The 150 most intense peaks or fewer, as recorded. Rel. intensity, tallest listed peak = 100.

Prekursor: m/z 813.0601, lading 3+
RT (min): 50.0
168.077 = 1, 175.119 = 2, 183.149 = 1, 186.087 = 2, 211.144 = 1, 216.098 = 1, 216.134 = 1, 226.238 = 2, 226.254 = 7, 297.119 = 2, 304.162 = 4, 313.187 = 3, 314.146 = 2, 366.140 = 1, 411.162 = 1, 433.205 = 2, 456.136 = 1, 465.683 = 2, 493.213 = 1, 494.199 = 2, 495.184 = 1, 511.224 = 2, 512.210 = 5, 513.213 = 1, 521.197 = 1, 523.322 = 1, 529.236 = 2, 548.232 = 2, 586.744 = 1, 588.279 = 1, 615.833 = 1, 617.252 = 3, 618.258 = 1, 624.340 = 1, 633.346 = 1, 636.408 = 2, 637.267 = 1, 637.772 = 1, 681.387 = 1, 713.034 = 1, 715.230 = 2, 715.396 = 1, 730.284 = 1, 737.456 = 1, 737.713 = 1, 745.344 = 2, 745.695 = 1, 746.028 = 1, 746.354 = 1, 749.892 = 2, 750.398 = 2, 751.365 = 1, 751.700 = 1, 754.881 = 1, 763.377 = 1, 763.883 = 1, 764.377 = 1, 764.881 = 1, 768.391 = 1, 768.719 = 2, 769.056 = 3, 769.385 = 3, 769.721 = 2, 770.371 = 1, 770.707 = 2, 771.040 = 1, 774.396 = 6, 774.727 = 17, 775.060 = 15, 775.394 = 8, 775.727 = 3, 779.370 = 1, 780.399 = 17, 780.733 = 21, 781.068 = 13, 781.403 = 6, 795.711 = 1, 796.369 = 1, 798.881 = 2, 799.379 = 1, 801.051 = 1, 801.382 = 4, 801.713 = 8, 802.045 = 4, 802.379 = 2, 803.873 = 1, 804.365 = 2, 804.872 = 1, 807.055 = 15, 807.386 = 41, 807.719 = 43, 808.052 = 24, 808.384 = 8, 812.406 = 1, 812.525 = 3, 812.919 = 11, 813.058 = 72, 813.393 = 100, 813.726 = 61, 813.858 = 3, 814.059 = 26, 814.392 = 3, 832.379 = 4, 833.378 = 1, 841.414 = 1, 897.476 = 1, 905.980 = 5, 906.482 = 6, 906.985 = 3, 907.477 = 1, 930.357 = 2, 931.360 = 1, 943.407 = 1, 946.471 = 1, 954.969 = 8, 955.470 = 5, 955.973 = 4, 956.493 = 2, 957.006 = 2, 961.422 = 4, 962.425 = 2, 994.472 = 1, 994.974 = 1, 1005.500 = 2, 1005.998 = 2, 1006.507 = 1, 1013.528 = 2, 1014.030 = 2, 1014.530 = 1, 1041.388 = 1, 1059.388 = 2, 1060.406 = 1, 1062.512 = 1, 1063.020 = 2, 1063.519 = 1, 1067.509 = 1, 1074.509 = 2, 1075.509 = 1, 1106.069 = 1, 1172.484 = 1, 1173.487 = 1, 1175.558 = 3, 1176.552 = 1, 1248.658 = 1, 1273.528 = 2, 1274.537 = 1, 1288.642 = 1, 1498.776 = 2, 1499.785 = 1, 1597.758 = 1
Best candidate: QGQNTPSKPLLTIESKS[+79.9663]DEER
Estimated probability: 99%
Chemical formula: C98H166N29O41P
Error: +2.1 ppm
Explained intensity: 80%
Bond coverage: 14 of 20
Precursor neutral mass: 2436.158 Da
Order not fixed by the main ion series: P6-K8, P9-L11, I13-E14, S15-K16
Labelled peaks:
- b2-18, 168.077
- y1, 175.119
- int. PL-28, 183.149
- b2, 186.087
- int. PL, 211.144
- int. NT, 216.098
- int. SK, 216.134
- b3-17, 297.119
- y2, 304.162
- int. PSK, 313.187
- b3, 314.146
- b4-17, 411.162
- y3, 433.205
- y7(2+), 465.683
- b5-18, 511.224
- b5-17, 512.210
- b5-17 isotope, 513.213
- y8-18(2+), 521.197
- int. PSKPL, 523.322
- b5, 529.236
- y4, 548.232
- y9(2+), 586.744
- y10-98(2+), 588.279
- y5-98, 617.252
- y5-98 isotope, 618.258
- b12-18(2+), 624.340
- b12(2+), 633.346
- int. PSKPLL, 636.408
- y10(2+), 637.267
- y10(2+) isotope, 637.772
- y5, 715.230
- y6-98, 745.344
- y13-98(2+), 749.892
- y13-98(2+) isotope, 750.398
- y19(3+), 751.365
- y19(3+) isotope, 751.700
- y20(3+), 770.371
- y20(3+) isotope, 770.707
- y20(3+) 2nd isotope, 771.040
- parent-98(3+), 780.399
- parent-98(3+) isotope, 780.733
- parent-98(3+) 2nd isotope, 781.068
- parent-98(3+) 3rd isotope, 781.403
- y13(2+), 798.881
- y13(2+) isotope, 799.379
- parent-18(3+), 807.055
- parent-17(3+), 807.386
- parent-17(3+) isotope, 807.719
- parent-17(3+) 2nd isotope, 808.052
- parent-17(3+) 3rd isotope, 808.384
- parent(3+), 813.058
- parent(3+) isotope, 813.393
- parent(3+) 2nd isotope, 813.726
- parent(3+) 3rd isotope, 814.059
- y7-98, 832.379
- y7-98 isotope, 833.378
- b8, 841.414
- y16-98(2+), 905.980
- y16-98(2+) isotope, 906.482
- y16-98(2+) 2nd isotope, 906.985
- y7, 930.357
- y7 isotope, 931.360
- y16(2+), 954.969
- y16(2+) isotope, 955.470
- y16(2+) 2nd isotope, 955.973
- y8-98, 961.422
- y8-98 isotope, 962.425
- b18-17(2+), 994.472
- b18-17(2+) isotope, 994.974
- y17(2+), 1005.500
- y17(2+) isotope, 1005.998
- y17(2+) 2nd isotope, 1006.507
- y18-98(2+), 1013.528
- y18-98(2+) isotope, 1014.030
- y18-98(2+) 2nd isotope, 1014.530
- y8-18, 1041.388
- y18(2+), 1062.512
- y18(2+) isotope, 1063.020
- y18(2+) 2nd isotope, 1063.519
- b19(2+), 1067.509
- y9-98, 1074.509
- y9-98 isotope, 1075.509
- y20-98(2+), 1106.069
- y9, 1172.484
- y9 isotope, 1173.487
- y10-98, 1175.558
- y10-98 isotope, 1176.552
- b12-17, 1248.658
- y10, 1273.528
- y10 isotope, 1274.537
- y11-98, 1288.642
- y13-98, 1498.776
- y13-98 isotope, 1499.785

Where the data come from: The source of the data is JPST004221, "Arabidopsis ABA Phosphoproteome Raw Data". Organism(s): Arabidopsis thaliana. Conditions of this sample: strain: Col-0; genotype: wild type; material: root; treatment: abscisic acid (ABA); dose: 50 µM; time: 0 min; extract: phosphopeptide enrichment (HAMMOC). The proteins were cleaved with trypsin. Data were collected with HCD fragmentation on Q Exactive.